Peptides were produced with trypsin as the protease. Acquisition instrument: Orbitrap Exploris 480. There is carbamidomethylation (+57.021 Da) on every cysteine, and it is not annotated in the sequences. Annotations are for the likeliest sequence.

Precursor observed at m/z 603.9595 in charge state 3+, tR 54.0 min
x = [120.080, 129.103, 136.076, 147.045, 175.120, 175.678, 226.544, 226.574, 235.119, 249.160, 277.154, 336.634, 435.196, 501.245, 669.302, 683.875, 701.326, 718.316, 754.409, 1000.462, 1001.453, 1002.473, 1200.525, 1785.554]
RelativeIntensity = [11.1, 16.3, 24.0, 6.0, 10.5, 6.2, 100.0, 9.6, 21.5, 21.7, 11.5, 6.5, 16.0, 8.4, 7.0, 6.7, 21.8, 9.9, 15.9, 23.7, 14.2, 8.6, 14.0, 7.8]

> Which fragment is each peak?
175.12 (y1), 501.25 (y3), 701.33 (y5), 1000.46 (y8), 1200.53 (y10), 669.30 (y11^2+), 277.15 (b2), 249.16 (a2), 435.20 (int. PHAE), 136.08 (immonium Y)

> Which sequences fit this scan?
IYVPHAEPAMAEYYR [high]

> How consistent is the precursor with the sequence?
The calculated m/z equals 603.9591; accordingly, the error equals +0.6 ppm.

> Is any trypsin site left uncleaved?
None were missed.

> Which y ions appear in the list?
y1, y3, y5, y8, y10 and y11.

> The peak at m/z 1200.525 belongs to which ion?
The ion at m/z 1200.525 is y10, corresponding to the last 10 residues (AEPAMAEYYR), charge 1+.